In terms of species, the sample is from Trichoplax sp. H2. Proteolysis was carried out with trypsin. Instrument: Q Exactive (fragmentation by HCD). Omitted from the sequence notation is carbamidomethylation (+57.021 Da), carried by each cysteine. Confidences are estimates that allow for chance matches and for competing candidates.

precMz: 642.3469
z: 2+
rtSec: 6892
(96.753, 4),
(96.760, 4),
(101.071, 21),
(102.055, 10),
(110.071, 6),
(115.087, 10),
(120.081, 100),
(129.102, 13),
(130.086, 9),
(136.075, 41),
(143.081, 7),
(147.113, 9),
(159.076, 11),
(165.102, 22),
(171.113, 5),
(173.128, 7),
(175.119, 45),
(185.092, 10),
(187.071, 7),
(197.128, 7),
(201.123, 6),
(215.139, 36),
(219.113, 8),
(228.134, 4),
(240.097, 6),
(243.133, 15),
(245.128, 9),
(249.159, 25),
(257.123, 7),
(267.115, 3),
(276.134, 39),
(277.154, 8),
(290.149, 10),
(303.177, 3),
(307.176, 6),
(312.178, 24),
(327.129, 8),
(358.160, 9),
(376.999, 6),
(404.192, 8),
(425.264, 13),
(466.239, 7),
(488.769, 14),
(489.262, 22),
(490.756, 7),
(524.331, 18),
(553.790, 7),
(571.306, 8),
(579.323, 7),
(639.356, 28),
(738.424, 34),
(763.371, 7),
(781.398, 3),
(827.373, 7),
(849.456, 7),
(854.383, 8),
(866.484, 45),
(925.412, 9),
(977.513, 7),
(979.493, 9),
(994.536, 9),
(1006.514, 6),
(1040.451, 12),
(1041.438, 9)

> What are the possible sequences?
1. AAFQQVDVIHR (confidence 99%)

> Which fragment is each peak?
175.119  y1
312.178  y2
425.264  y3
524.331  y4
639.356  y5
738.424  y6
866.484  y7
994.536  y8
571.306  y9^2+
143.081  b2
290.149  b3
849.456  y7-NH3
977.513  y8-NH3
488.769  y8-H2O^2+
489.262  y8-NH3^2+
115.087  a2
219.113  internal-AF
228.134  internal-QV
257.123  internal-QQ
276.134  internal-FQ
404.192  internal-FQQ
101.071  immonium Q
110.071  immonium H
120.081  immonium F
Probably mixed in: LEDACDLYQR (2+), giving b2 243.133, y2 303.177, b3 358.160, y3 466.239, y4 579.323, y6 854.383, y7 925.412, y8 1040.451